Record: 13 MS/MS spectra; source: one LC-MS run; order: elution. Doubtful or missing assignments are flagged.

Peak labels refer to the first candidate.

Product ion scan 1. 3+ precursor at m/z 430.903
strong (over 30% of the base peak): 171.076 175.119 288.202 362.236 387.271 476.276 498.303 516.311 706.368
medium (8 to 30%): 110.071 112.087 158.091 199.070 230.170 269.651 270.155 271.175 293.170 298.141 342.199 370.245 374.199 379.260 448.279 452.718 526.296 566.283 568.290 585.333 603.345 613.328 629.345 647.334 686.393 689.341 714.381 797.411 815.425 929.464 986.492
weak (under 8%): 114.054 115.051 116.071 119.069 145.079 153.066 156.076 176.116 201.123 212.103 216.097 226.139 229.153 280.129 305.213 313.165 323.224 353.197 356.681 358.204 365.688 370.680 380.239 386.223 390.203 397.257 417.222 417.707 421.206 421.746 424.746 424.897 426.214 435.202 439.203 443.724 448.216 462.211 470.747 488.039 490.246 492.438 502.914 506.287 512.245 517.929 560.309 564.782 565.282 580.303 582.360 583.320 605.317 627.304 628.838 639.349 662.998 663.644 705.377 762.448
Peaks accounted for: none made
Candidate: none found

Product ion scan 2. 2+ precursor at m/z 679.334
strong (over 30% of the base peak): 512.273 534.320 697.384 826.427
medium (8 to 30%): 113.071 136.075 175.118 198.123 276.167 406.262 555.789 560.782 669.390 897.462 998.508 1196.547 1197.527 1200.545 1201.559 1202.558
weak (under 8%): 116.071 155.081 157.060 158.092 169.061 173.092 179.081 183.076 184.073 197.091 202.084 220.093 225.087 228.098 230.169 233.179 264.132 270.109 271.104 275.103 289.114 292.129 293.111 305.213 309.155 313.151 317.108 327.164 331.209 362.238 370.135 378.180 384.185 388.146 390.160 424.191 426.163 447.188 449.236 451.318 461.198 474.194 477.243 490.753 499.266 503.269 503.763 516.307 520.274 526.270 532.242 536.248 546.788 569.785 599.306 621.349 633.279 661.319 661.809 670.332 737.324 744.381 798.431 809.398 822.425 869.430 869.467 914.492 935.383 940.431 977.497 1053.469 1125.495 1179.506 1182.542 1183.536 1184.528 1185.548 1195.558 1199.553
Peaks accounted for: 534.32 is b2, 406.26 is b1, 276.17 is y2, 175.12 is y1, 670.33 is p-H2O^2, 516.31 is b2-H2O, 822.43 is b5, 621.35 is b3, 305.21 is intact tag, 536.25 is y4, 935.38 is y8-NH3, 158.09 is y1-NH3, 737.32 is y6
Candidate: [TMTpro]-TQSSNMETR, 0.60 / anything else, 0.40

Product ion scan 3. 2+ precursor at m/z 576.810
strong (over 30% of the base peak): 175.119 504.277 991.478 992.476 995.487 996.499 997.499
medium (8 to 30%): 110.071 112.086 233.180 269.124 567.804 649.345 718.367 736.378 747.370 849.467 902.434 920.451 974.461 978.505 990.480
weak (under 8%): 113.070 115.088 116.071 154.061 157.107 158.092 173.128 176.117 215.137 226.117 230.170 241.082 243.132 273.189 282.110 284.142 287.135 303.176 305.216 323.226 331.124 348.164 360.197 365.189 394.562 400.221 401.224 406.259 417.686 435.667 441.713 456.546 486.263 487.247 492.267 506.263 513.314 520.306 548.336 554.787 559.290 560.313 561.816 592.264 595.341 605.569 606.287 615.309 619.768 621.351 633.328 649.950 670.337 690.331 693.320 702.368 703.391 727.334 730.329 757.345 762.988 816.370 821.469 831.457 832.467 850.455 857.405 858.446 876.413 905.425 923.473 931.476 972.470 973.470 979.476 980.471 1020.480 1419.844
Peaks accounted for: 175.12 is y1, 736.38 is b4, 718.37 is b4-H2O, 978.51 is b6, 112.09 is immonium R-NH3, 567.80 is p-H2O^2, 849.47 is b5, 158.09 is y1-NH3, 287.14 is y2-NH3, 520.31 is b2, 157.11 is y1-H2O, 305.22 is intact tag, 621.35 is b3, 821.47 is a5, 615.31 is y5-H2O, 832.47 is b5-H2O M+1, 831.46 is b5-H2O, 400.22 is y3-NH3
Candidate: [TMTpro]-SQTDIER, 0.70 / anything else, 0.30

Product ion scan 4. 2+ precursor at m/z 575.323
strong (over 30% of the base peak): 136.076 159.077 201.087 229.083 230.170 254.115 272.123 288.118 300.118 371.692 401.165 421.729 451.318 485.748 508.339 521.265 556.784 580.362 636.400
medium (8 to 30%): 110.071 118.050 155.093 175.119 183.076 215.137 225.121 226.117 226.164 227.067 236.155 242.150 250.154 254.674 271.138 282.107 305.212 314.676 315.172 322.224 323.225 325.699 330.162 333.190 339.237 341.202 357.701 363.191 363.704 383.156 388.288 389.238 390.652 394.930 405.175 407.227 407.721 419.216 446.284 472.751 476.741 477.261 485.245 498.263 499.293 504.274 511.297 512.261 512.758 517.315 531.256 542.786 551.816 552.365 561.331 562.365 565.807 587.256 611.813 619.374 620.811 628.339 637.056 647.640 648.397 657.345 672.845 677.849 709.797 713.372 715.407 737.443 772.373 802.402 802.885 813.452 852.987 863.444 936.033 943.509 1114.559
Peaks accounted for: 451.32 is y1, 272.12 is b3, 254.12 is b3-H2O, 508.34 is y2, 201.09 is b2, 636.40 is y3, 401.17 is b4, 288.12 is internal SAE, 183.08 is b2-H2O, 305.21 is intact tag, 619.37 is y3-NH3, 383.16 is b4-H2O
Candidate: [Acetyl]-ASAELQGK[TMTpro], 0.85 / anything else, 0.15

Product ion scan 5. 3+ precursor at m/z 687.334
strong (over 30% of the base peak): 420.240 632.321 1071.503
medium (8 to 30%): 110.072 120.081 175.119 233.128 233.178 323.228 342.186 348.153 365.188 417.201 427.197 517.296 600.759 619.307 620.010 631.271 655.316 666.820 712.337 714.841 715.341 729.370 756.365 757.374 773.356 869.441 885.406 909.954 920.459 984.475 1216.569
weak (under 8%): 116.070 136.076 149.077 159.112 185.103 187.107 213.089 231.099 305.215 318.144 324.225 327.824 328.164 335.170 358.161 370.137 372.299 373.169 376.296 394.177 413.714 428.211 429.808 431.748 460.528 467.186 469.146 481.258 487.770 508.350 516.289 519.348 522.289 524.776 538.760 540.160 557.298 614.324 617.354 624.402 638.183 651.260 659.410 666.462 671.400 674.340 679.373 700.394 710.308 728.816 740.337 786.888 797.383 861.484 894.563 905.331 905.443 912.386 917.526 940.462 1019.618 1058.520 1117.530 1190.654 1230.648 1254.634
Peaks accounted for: 632.32 is b3, 420.24 is b1, 1071.50 is y9, 655.32 is y5, 885.41 is y7, 715.34 is y12^2 M+1, 175.12 is y1, 984.48 is y8, 729.37 is b4, 756.37 is y6, 1216.57 is y10-H2O, 714.84 is y12^2, 517.30 is b2, 348.15 is internal PYS, 328.16 is y5^2, 136.08 is immonium Y, 318.14 is internal PYG, 305.22 is intact tag, 1058.52 is b7-H2O
Candidate: [TMTpro]-DPDPPYSVETPYGYR, 0.99

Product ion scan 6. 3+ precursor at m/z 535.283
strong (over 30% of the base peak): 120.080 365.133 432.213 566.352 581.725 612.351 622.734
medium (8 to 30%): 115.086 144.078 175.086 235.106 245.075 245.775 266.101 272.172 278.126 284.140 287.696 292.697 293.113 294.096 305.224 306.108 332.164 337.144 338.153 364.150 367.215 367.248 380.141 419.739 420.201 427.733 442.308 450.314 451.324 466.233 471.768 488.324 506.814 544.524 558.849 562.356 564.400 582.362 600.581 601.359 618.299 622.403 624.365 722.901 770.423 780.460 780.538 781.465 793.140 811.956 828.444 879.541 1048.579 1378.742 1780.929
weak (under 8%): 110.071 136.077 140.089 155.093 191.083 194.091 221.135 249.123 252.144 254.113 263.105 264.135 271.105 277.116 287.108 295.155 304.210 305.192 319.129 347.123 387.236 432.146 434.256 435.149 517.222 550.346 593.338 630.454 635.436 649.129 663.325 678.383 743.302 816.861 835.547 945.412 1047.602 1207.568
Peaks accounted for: none made
Candidate: not identified

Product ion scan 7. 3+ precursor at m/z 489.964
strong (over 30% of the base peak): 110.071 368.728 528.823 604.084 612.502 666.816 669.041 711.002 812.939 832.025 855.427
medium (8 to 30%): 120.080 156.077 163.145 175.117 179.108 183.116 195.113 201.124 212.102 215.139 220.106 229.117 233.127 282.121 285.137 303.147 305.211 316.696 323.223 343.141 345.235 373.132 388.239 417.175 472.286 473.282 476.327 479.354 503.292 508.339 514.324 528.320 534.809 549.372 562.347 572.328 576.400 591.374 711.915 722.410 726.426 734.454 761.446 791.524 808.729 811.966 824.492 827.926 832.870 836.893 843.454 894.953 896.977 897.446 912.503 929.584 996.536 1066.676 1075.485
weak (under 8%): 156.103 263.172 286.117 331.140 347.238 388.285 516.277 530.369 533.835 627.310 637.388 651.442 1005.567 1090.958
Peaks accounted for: none made
Candidate: no confident match

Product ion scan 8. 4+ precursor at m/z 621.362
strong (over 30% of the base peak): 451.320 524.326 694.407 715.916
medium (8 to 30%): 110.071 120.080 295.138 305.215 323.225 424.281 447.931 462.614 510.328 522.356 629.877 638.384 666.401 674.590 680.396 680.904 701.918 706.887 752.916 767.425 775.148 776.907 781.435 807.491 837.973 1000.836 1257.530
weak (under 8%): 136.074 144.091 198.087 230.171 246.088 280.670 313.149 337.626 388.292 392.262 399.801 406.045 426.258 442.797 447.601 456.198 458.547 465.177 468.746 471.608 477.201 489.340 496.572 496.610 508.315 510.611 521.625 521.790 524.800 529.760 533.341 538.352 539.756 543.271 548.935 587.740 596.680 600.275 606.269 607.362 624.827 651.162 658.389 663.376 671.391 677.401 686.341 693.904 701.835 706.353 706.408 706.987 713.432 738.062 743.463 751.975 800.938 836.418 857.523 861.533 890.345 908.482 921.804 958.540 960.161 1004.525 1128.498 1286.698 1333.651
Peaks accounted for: none made
Candidate: none found

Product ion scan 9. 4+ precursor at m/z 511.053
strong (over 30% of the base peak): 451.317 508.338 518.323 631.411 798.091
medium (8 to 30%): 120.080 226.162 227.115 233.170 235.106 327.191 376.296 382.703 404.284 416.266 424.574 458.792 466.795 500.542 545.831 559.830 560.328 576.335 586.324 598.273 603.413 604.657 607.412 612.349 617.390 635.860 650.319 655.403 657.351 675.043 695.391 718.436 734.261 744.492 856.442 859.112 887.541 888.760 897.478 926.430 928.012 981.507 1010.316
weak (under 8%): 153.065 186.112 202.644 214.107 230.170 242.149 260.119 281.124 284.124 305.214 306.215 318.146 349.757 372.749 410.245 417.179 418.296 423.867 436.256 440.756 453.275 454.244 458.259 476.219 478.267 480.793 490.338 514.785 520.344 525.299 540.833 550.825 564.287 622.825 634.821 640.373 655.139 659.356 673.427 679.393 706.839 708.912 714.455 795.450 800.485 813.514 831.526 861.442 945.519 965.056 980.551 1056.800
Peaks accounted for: none made
Candidate: unknown

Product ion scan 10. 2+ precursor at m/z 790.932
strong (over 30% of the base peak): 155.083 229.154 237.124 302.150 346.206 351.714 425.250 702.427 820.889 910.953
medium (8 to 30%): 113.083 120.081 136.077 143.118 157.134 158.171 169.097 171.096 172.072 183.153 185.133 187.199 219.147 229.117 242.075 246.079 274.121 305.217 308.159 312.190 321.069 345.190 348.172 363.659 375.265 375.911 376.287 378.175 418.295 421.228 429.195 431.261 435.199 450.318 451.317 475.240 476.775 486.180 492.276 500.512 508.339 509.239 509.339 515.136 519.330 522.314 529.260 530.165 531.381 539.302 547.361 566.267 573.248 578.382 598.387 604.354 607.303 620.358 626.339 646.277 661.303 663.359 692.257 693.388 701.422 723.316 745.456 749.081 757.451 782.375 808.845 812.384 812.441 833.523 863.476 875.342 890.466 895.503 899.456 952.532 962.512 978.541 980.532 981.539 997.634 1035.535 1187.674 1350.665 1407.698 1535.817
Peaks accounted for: none made
Candidate: none found

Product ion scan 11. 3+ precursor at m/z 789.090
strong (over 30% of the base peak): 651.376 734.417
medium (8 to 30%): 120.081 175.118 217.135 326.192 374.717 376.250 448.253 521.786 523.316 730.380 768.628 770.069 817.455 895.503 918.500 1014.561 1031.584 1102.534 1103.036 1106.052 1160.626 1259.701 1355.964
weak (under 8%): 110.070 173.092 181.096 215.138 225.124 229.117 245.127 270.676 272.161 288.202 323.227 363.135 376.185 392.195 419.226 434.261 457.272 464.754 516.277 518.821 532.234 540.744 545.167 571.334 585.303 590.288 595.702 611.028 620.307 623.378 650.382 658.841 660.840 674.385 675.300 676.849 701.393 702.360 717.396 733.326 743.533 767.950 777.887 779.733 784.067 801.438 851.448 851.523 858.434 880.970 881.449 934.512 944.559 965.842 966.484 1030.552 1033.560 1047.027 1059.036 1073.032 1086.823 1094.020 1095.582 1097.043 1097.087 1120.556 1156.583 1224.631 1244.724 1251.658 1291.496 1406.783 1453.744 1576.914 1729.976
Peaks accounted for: 651.38 is b3, 734.42 is y6, 523.32 is b2, 120.08 is immonium F, 1031.58 is y9-CH4SO, 895.50 is b5, 175.12 is y1, 1160.63 is y10-CH4SO, 376.25 is b1, 817.46 is y7-CH4SO, 918.50 is y8-CH4SO, 1259.70 is y11-CH4SO, 457.27 is y4-NH3, 1224.63 is y10, 623.38 is a3, 1095.58 is y9, 881.45 is y7, 392.20 is internal PFF, 376.19 is internal FVE, 717.40 is y6-NH3, 620.31 is internal PFFVE, 288.20 is y2, 1453.74 is y12-NH3
Candidate: [TMTpro]-AFQPFFVELTM[Oxidation]PYSVIR, 0.99

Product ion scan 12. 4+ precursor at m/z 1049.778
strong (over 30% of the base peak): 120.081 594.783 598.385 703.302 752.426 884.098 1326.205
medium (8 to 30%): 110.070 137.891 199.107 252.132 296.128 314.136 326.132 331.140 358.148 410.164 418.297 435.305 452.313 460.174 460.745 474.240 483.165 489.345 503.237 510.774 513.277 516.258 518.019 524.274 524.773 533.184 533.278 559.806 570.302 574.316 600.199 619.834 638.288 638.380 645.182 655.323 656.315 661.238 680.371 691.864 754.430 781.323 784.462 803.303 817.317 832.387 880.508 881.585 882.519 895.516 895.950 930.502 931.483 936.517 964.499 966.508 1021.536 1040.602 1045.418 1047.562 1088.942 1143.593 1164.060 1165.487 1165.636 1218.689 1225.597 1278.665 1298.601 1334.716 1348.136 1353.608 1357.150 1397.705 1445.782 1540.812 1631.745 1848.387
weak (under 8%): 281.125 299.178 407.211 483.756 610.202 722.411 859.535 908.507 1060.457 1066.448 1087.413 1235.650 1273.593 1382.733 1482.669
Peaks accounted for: none made
Candidate: unassigned

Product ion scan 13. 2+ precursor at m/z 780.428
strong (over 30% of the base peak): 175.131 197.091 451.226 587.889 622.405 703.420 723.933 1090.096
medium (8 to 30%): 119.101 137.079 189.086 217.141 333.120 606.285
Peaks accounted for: none made
Candidate: unassigned

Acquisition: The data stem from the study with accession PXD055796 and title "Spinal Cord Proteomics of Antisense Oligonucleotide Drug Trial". Sample origin: Homo sapiens. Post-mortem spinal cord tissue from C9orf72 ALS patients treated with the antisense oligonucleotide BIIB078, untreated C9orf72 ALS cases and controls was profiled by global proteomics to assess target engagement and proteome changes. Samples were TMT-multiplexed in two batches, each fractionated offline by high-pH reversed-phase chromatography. Sample details: run type: fraction series; material: spinal cord tissue; extract: high-pH reversed-phase peptide fraction; fraction: 43. Protease for the digest: trypsin. Measured on Orbitrap Astral (HCD).